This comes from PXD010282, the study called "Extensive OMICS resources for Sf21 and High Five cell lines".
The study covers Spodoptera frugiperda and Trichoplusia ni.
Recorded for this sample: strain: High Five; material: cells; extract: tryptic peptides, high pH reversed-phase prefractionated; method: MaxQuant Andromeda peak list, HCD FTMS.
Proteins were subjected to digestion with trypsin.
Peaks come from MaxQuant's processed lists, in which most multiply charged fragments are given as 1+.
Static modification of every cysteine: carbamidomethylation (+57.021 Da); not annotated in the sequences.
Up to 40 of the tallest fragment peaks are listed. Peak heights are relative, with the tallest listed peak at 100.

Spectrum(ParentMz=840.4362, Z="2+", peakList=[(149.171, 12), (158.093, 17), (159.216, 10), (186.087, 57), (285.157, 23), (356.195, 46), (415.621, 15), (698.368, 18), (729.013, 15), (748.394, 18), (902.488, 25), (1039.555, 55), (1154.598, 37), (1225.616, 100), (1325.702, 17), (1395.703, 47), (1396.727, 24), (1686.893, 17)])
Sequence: NAVAVADHCVQILGGR
Probability: 90%
Other candidates: none close
PTMs: only the fixed ones
Elemental formula: C70H118N24O22S
Error: +0.3 ppm
Share of listed intensity explained: 70%
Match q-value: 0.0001
Protein: Short-chain specific acyl-CoA dehydrogenase, mitochondrial (LOC113494744, A0A7E5VL30)
Order not shown by the fragments: N1-A2, A6-D7, C9-R16
What each peak is: 1225.616 (y11) | 186.087 (b2) | 1039.555 (y9) | 1395.703 (y13) | 356.195 (b4) | 902.488 (y8) | 285.157 (b3) | 698.368 (y13++) | 158.093 (a2)